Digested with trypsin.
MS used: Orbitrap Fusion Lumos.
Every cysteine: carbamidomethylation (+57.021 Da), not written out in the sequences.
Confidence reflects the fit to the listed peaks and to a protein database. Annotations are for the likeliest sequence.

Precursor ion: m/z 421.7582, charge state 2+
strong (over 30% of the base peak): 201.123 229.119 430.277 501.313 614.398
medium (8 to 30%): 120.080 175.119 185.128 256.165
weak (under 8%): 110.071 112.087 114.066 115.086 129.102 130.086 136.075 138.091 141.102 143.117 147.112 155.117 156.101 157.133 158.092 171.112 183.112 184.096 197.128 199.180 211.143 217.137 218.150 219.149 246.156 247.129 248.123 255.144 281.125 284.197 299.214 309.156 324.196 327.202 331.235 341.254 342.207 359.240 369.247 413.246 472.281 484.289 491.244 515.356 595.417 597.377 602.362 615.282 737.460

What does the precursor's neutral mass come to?
The m/z less the proton mass (1.00728), all multiplied by 2, is 841.502 Da.

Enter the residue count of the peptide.
The peptide is 8 residues long.

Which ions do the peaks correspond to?
112.087: imm R-NH3; 157.133: int LA-CO; 158.092: y1-NH3; 175.119: y1; 185.128: int LA; 201.123: a2; 229.119: b2; 246.156: y2; 256.165: int LAA; 327.202: int AAIA; 359.240: y3; 369.247: int LLAA; 430.277: y4; 484.289: y5-NH3; 501.313: y5; 597.377: y6-NH3; 614.398: y6

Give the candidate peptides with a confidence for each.
DLLAAIAR (0.99)

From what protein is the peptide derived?
Uncharacterized protein (g.18462, A0A1B6H448, Cuerna arida), residues 83 to 90.

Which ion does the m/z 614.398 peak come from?
The annotation at m/z 614.398 is y6, which stands for the last 6 residues (LAAIAR), charge 1+.

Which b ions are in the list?
b2.

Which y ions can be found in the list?
y1, y2, y3, y4, y5 and y6.